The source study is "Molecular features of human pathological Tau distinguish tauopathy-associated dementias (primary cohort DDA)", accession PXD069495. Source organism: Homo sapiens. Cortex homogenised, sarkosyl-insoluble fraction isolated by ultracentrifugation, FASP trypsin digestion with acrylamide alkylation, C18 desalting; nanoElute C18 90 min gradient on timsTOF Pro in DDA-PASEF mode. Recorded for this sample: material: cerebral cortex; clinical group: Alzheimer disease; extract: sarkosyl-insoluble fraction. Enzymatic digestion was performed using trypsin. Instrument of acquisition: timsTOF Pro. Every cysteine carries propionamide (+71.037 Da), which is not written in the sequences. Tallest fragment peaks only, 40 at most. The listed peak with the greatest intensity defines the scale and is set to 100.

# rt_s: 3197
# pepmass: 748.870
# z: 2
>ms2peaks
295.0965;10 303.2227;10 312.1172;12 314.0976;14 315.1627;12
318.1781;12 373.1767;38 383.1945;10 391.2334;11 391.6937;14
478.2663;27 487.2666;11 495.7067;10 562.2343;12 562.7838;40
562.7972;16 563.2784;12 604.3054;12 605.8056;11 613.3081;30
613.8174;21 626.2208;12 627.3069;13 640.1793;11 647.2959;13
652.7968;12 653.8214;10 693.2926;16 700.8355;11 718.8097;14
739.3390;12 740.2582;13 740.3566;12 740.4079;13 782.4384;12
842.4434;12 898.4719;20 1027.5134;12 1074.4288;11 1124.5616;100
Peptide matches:
* GDVTPEGTYVSPFK	almost certain, 99%
Mods: none | Chemical formula: C68H101N15O23 | Theoretical neutral mass: 1495.7195 Da | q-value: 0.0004 | Source protein: Peroxisomal acyl-coenzyme A oxidase 3 (ACOX3, O15254) | Neutral mass: 1495.725 Da | Residues whose order the peaks leave open: G1-V3, G7-T8, Y9-V10, P12-K14
Peak labels:
  373.18 b4
  391.23 y3
  478.27 y4
  562.78 y10++
  604.31 y11-H2O++
  613.31 y11++
  740.36 precursor-NH3++
  740.41 y6
  898.47 y8
  1027.51 y9
  1124.56 y10